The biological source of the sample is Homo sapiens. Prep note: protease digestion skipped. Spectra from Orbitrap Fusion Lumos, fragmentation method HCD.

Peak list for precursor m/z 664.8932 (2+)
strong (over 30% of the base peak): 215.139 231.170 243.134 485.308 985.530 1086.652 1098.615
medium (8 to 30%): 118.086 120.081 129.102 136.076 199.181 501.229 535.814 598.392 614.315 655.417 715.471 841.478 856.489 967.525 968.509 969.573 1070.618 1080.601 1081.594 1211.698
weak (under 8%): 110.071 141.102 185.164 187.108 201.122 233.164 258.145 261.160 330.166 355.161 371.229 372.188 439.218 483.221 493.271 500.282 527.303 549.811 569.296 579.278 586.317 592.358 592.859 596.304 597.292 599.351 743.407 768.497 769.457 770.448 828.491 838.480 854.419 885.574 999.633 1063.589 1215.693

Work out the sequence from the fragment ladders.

The 2+ precursor ion, m/z 664.8932, has neutral mass 1327.772 Da.

y series, C-terminal end first, starting from the mass of water plus a proton (19.018):
y1 118.086: +99.068 = V
y2 231.170: +113.084 = L/I
y 715.471: +484.301 = an open gap
y 885.574: +170.103 = perhaps A + V, or G + L/I (order unknown)
y 1086.652: +201.078 = perhaps N + S (order unknown)
y 1215.693: +129.041 = E
Going from the last y ion to the whole peptide (MH+): 113.09 = L/I

b series from the N-terminal end, starting value H+ (1.007):
b2 243.134: +242.127 = perhaps E + L/I, or K + N (order unknown)
b3 330.166: +87.032 = S
b5 501.229: +171.063 = perhaps G + N (order unknown)
b6 614.315: +113.086 = L/I
b8 841.478: +227.163 = perhaps K + V (order unknown)
b10 985.530: +144.052 = perhaps G + S (order unknown)
b11 1098.615: +113.085 = L/I
b12 1211.698: +113.083 = L/I
Subtract the last b ion from the whole peptide (MH+, less water): 99.07 = V

Between the cleavages of b 330.166 and y 885.574, by the precursor mass: 114.05 = N
Between the cleavages of b 501.229 and y 885.574, by the precursor mass: 57.02 = G

So far the sequence reads LESNGL<gap 227.163><gap 144.052>LLV, with masses in place of the unread parts. Read L as L or I.

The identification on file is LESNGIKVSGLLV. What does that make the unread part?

227.163 Da is KV, whose residues add up to 227.163.
144.052 Da is SG, whose residues add up to 144.053.
Calculated mass 1327.771 Da; observed 1327.772 Da.

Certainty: 0.99
Peaks accounted for: {"1098.615": "b11", "215.139": "a2", "231.170": "y2", "243.134": "b2", "985.530": "b10", "1086.652": "y11", "1081.594": "b11-NH3", "715.471": "y7", "1211.698": "b12", "614.315": "b6", "1070.618": "a11", "1080.601": "b11-H2O", "118.086": "y1", "841.478": "b8", "968.509": "b10-NH3", "501.229": "b5", "967.525": "b10-H2O", "586.317": "a6", "371.229": "SGLL internal", "885.574": "y9", "258.145": "SGL internal", "599.351": "y12-H2O 2+", "372.188": "SNGI internal", "330.166": "b3", "596.304": "b6-H2O", "549.811": "b11 2+", "597.292": "b6-NH3", "493.271": "b10 2+", "483.221": "b5-H2O", "187.108": "VS internal", "1215.693": "y12"}